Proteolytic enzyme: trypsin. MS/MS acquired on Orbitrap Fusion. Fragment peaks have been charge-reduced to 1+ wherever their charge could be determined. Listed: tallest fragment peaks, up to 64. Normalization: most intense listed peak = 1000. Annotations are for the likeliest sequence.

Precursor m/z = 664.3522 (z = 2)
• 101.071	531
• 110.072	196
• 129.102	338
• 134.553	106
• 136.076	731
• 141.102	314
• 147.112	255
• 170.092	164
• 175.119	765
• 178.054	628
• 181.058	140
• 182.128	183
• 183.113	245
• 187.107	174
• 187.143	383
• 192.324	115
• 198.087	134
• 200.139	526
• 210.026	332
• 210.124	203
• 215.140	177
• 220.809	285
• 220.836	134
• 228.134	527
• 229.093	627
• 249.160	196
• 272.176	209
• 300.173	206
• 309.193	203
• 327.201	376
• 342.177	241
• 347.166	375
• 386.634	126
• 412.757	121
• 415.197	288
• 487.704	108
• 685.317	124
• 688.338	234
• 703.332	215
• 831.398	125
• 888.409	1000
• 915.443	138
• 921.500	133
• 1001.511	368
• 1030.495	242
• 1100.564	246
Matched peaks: 175.119 y1 +R, 347.166 y3 +GD, 703.332 y7, 831.398 y8 +Q, 888.409 y9 +G, 1001.511 y10 +I, 1100.564 y11 +V, 228.134 b2 +QV, 327.201 b3 +V, 685.317 y7-H2O, 210.124 b2-H2O, 309.193 b3-H2O, 101.071 a1, 200.139 a2
Assignment: QVVIGQGLADGDR
ID confidence: high
Not ruled out: n/a
Modifications: none; Theoretical neutral mass: 1326.6892 Da; Precursor error: +0.5 ppm; Intensity explained: 41%; Order not shown by the fragments: Q1-V2, G7-D10, G11-D12